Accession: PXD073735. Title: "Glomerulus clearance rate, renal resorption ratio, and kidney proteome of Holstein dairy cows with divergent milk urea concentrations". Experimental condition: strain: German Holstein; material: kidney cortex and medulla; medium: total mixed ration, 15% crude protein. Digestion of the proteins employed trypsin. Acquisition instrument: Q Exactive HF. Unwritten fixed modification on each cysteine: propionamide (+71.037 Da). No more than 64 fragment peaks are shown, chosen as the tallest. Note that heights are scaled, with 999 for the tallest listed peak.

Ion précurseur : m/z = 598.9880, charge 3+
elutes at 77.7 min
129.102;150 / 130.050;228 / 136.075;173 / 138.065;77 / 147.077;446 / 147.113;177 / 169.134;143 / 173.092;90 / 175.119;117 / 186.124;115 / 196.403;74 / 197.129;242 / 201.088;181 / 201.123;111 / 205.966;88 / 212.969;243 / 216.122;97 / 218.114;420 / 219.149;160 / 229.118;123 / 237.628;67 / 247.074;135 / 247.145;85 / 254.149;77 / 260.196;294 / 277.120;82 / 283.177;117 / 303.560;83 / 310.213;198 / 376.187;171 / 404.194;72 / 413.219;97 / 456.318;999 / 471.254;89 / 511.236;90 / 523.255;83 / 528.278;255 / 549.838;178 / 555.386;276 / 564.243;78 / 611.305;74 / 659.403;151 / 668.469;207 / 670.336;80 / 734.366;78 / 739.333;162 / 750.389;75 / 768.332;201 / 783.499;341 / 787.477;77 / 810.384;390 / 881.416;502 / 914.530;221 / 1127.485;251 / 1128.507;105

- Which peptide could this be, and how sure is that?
  IMEHVEAAMDLVPVLK, probability 99%

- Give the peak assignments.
  y1-H2O+ = 129.102, y1+ = 147.113, internal VP-CO = 169.134, internal EA-CO = 173.092, internal VP = 197.129, internal EA = 201.088, internal VE-CO = 201.123, internal VE = 229.118, internal MD = 247.074, y2+ = 260.196, internal LVP = 310.213, y4+ = 456.318, b4+ = 511.236, y5+ = 555.386, b10++ = 564.243, y6+ = 668.469, b6+ = 739.333, y7+ = 783.499, b7+ = 810.384, b8+ = 881.416, y8+ = 914.530, b10+ = 1127.485

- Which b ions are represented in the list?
  b4, b6, b7, b8 and b10.

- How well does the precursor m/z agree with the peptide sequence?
  The mass error is +0.1 ppm, as the calculated m/z is 598.9879.

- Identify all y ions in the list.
  y1, y2, y4, y5, y6, y7 and y8.

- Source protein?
  Dimethylglycine dehydrogenase (DMGDH, F1MDJ6), residues 345 to 360.